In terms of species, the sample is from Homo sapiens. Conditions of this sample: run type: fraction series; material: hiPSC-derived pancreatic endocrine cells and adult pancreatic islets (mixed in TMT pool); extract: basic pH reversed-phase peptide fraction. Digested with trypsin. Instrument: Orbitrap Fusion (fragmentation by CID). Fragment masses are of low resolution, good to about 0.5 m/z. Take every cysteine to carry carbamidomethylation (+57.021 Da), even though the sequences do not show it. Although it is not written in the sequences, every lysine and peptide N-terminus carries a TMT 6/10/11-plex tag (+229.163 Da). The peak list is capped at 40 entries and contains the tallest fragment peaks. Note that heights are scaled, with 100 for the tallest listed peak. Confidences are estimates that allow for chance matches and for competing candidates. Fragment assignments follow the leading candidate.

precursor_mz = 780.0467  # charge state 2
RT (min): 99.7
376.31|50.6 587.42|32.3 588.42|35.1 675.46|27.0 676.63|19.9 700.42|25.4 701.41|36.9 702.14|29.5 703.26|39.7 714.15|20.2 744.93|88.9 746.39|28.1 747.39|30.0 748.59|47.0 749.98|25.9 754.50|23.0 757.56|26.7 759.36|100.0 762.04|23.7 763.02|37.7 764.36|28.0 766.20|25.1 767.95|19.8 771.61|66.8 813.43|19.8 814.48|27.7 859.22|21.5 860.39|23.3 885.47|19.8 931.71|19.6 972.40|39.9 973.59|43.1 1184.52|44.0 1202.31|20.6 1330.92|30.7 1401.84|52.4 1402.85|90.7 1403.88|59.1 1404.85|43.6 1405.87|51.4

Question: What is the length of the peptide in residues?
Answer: Its length is 8 residues.

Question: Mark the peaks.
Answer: 376.31 is y1, 588.42 is y3, 587.42 is b1, 746.39 is y5, 675.46 is y4, 700.42 is b2, 813.43 is b3

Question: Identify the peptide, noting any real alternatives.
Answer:
#1 KLLASLVK: very strong, 99%